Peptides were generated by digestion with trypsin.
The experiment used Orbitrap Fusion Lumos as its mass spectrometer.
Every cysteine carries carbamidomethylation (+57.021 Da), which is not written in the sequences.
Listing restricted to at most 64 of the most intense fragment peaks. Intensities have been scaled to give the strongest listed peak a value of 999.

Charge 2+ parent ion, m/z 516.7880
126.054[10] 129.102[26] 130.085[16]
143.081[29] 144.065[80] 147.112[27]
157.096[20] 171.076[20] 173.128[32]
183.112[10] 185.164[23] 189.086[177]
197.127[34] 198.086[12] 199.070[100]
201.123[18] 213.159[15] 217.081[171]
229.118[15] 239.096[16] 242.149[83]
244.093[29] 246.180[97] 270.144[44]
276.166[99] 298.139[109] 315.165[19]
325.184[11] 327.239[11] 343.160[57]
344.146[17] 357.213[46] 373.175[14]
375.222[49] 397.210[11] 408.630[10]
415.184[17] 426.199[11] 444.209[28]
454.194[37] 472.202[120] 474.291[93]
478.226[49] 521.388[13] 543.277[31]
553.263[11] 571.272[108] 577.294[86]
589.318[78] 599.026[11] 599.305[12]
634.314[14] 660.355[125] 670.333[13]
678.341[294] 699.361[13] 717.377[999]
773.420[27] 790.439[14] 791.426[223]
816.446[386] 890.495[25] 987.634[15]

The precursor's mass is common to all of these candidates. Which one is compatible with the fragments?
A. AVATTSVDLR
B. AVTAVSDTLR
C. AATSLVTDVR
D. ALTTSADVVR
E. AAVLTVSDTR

AAVLTVSDTR (E).

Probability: 99%
Fragment annotation: 276.17 is y2, 478.23 is y4, 577.29 is y5, 678.34 is y6, 791.43 is y7, 890.50 is y8, 143.08 is b2, 242.15 is b3, 773.42 is y7-H2O
Apparently also in the isolation window: DTVGADVEVK [z=2] - 147.11 is y1, 217.08 is b2, 246.18 is y2, 375.22 is y3, 444.21 is b5, 474.29 is y4, 589.32 is y5, 660.36 is y6, 717.38 is y7, 816.45 is y8